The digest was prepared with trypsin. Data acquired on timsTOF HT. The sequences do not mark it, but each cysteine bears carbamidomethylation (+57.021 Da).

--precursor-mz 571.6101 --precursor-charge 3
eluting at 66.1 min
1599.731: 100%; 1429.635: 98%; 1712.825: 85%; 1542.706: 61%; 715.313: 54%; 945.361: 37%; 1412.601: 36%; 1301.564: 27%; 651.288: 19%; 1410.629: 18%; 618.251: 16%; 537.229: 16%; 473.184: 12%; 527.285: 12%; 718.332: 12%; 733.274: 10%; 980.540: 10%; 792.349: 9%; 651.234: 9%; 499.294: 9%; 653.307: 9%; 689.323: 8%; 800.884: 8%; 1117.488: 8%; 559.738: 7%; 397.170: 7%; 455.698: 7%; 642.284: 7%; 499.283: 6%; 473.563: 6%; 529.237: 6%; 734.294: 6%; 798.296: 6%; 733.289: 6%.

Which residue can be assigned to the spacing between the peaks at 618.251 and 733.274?
The spacing comes out at 115.023. That corresponds to asparagine (N) with deamidation, residue mass 115.027.

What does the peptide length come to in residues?
A total of 15 residues.

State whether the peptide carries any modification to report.
Yes; deamidation on N10.

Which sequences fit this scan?
LGIQDLKPDN[+0.9840]ADHEF
P(correct): 99%

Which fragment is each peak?
1599.731	y(14)
1429.635	y(12)
1542.706	y(13)
715.313	y(12) 2+
945.361	y(8)
1412.601	y(12)-NH3
1301.564	y(11)
651.288	y(11) 2+
618.251	y(5)
537.229	y(9) 2+
473.184	y(8) 2+
527.285	b(5)
733.274	y(6)
980.540	b(9)
651.234	PDN[+0.9840]ADH internal
642.284	y(11)-H2O 2+

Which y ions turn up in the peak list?
y5, y6, y8, y9, y11, y12, y13 and y14.

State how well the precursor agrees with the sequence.
The error is +1.8 ppm, given a calculated m/z of 571.6091.

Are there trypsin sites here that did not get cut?
Zero missed sites.

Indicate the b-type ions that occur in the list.
b5 and b9.